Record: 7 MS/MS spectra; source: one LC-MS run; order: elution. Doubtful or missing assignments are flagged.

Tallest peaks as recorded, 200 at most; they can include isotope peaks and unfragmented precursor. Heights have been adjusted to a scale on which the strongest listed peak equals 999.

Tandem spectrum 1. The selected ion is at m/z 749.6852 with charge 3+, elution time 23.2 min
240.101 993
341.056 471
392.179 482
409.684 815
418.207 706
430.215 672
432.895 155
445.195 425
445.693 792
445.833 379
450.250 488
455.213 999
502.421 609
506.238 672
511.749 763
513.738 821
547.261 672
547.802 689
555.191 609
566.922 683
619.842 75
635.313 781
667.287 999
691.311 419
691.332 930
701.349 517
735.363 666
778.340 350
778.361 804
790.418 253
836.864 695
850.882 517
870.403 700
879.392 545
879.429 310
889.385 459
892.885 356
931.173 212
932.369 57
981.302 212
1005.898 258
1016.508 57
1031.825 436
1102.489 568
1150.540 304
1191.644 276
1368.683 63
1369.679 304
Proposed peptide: AVC[+57.0215]VVHNETTTGVTSDIAGC[+57.0215]R
Confidence: more likely than not, 70%
Also possible: anything else [less likely, 30%]
Peaks accounted for: 455.213 = b8++ | 778.361 = y7+ | 635.313 = b12++ | 430.215 = b4+ | 547.261 = b10-H2O++ | 735.363 = b14++ | 879.392 = y8+ | 850.882 = y16-H2O++ | 450.250 = int VVHN | 392.179 = y3+ | 691.311 = y6+ | 1368.683 = b13+

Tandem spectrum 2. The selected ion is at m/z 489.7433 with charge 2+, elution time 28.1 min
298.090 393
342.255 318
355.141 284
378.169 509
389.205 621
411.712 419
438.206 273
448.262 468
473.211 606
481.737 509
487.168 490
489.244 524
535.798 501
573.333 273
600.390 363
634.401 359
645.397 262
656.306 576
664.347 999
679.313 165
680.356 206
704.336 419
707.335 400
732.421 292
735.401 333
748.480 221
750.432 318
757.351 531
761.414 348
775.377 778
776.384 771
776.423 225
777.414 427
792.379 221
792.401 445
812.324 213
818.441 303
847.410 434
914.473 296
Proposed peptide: none found

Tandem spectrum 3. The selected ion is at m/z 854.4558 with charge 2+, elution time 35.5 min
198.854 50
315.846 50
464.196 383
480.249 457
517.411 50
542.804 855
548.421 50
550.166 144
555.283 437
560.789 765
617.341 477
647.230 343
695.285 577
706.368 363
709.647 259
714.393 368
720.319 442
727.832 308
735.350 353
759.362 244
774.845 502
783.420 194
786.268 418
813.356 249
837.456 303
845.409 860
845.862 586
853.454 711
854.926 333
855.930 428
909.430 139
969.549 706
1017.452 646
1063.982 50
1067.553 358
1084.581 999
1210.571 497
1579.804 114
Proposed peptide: no peptide assigned

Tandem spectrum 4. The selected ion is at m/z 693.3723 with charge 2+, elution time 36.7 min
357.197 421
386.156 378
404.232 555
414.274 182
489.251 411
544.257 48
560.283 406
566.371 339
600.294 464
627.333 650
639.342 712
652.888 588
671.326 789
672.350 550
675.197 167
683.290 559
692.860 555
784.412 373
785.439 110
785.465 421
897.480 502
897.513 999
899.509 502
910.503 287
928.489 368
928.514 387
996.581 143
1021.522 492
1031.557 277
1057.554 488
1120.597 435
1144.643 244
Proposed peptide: GGQFVLLGSAPDPK
Confidence: more likely than not, 75%
Also possible: anything else [less likely, 25%]
Peaks accounted for: 897.513 = y9+ | 489.251 = b5+ | 996.581 = y10+

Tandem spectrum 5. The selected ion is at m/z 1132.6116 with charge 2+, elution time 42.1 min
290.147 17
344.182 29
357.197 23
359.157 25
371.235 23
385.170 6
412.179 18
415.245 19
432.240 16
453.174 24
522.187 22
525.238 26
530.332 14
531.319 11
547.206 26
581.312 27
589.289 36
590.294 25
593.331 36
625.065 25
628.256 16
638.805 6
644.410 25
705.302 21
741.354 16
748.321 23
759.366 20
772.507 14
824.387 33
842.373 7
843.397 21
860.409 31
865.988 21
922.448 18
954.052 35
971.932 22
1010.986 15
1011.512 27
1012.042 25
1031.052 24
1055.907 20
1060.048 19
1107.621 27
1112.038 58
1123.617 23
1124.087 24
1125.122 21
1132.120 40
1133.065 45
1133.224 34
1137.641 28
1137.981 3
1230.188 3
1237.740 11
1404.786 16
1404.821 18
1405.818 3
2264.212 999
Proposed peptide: unidentified

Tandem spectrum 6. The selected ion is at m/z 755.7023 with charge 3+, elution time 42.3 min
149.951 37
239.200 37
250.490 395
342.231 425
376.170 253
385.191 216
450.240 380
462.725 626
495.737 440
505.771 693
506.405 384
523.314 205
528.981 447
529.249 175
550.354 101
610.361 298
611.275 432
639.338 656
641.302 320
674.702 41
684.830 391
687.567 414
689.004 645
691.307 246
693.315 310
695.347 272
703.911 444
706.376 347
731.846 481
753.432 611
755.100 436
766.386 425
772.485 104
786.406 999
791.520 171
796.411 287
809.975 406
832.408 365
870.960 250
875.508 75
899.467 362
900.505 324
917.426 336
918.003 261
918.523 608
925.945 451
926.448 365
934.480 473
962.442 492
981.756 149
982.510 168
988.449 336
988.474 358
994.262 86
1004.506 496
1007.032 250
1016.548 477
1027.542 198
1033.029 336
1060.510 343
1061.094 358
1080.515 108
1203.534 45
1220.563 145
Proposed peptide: SLSQEEKDAYSQLFTEVYK
Confidence: highly likely, 90%
Modified residues: none
Monoisotopic mass: 2264.0849 Da
Intensity explained: 27%
Peaks accounted for: 786.406 = y6+ | 505.771 = y8-NH3++ | 639.338 = y5+ | 689.004 = y17+++ | 731.846 = b13-NH3++ | 611.275 = b11-NH3++ | 450.240 = y7++ | 917.426 = b8+ | 988.449 = b9+ | 796.411 = y13++ | 385.191 = y6-NH3++ | 1027.542 = y8+ | 1220.563 = b11-H2O+ | 1080.515 = y18-H2O++

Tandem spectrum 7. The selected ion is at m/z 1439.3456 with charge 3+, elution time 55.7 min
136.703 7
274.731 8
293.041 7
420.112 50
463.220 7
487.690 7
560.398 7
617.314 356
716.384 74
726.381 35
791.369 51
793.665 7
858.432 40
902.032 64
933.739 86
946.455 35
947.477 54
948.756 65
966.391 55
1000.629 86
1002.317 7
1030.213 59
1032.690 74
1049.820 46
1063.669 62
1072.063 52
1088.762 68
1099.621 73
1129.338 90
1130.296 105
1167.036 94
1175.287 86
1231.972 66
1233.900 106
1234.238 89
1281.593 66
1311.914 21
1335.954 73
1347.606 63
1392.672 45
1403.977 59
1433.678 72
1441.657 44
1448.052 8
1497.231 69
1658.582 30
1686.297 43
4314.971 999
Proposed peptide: not identified

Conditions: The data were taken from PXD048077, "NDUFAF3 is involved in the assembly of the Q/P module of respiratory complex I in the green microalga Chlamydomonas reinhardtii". Taxonomy: Chlamydomonas reinhardtii. The study asks how mitochondrial complex I, including the ferredoxin bridge and carbonic anhydrase domain, is assembled in Chlamydomonas reinhardtii, focusing on the assembly factor NDUFAF3. Mitochondria from a strain with C-terminally 3xFLAG-tagged NDUFAF3 were used for anti-FLAG immunoprecipitations, compared with wild-type mitochondria. Protein G immunoprecipitations with or without TYKY antibodies were also run, and interacting proteins were identified by mass spectrometry. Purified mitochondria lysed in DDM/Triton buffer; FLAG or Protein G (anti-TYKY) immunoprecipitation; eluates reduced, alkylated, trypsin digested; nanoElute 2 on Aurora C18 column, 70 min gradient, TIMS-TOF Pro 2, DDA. Recorded for this sample: material: purified mitochondria; extract: immunoprecipitation eluate. enzyme=trypsin. The instrument in this experiment was Q Exactive.